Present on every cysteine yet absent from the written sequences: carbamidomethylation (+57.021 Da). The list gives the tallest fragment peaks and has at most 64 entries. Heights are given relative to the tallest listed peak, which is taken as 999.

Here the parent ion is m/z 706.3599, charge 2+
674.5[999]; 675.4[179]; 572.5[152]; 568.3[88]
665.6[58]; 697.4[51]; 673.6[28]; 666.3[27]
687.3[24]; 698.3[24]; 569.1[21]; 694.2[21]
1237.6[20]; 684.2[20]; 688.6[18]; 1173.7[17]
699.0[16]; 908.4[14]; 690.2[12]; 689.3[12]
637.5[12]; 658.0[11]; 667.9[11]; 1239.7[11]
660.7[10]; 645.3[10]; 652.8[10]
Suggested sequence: RM(ox)AEIGTPIHDR
Reliability: 0.70
Runners-up: -
Precursor neutral mass: 1410.705 Da
Fragment matches:
ion	m/z
b6	674.5
precursor-H2O 2+	697.4
b6 isotope	675.4

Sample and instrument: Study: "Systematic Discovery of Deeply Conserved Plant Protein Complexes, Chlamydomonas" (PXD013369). Organism: Chlamydomonas reinhardtii. Peptides were generated by digestion with trypsin. Fragment tolerance: 0.5 m/z.